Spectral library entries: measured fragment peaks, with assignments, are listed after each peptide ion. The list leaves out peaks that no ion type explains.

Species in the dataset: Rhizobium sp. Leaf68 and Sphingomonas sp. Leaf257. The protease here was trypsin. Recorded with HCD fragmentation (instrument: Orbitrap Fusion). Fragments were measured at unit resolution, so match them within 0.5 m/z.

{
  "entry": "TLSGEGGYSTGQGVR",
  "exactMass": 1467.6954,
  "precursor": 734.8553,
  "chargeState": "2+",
  "data": [[187.14, 100, "a2"], [215.06, 34, "b2"], [274.18, 19, "y2 or a3"], [302.14, 15, "b3"], [331.19, 18, "y3"], [516.30, 21, "y5"], [617.39, 25, "y6"], [704.36, 88, "y7"], [726.14, 28, "precursor-H2O++"], [867.46, 23, "y8"], [924.60, 16, "y9"], [981.53, 54, "y10"]]
}
How sure: near certain